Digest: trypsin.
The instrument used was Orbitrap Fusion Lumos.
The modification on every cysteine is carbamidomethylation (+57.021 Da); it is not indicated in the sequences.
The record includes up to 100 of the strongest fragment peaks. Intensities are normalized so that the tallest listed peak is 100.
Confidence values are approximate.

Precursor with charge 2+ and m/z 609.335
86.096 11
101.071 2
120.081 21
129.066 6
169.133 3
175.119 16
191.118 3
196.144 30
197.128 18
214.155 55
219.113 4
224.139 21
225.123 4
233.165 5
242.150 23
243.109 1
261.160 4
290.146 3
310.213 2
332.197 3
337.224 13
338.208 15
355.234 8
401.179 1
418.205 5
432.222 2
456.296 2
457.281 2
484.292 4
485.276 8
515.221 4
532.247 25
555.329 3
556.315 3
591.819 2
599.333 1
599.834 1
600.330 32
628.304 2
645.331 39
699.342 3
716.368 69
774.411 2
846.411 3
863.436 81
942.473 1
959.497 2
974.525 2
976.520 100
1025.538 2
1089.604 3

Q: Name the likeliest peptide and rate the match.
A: {"QILFALNQDR": "high"}

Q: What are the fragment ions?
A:
| m/z | ion |
|---|---|
| 86.096 | Imm-L/I |
| 101.071 | a1 |
| 120.081 | Imm-F |
| 175.119 | y1 |
| 191.118 | internal FA-28 |
| 214.155 | a2 |
| 219.113 | internal FA |
| 224.139 | b2-18 |
| 225.123 | b2-17 |
| 233.165 | internal LF-28 |
| 242.150 | b2 |
| 243.109 | internal NQ |
| 261.160 | internal LF |
| 290.146 | y2 |
| 332.197 | internal LFA |
| 337.224 | b3-18 |
| 338.208 | b3-17 |
| 355.234 | b3 |
| 401.179 | y3-17 |
| 418.205 | y3 |
| 432.222 | y7^2+ |
| 484.292 | b4-18 |
| 485.276 | b4-17 |
| 515.221 | y4-17 |
| 532.247 | y4 |
| 555.329 | b5-18 |
| 556.315 | b5-17 |
| 600.330 | p-18^2+ |
| 628.304 | y5-17 |
| 645.331 | y5 |
| 699.342 | y6-17 |
| 716.368 | y6 |
| 846.411 | y7-17 |
| 863.436 | y7 |
| 959.497 | y8-17 |
| 976.520 | y8 |
| 1025.538 | b9-18 |
| 1089.604 | y9 |

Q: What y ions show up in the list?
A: y1, y2, y3, y4, y5, y6, y7, y8 and y9.

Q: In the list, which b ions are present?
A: b2 and b3.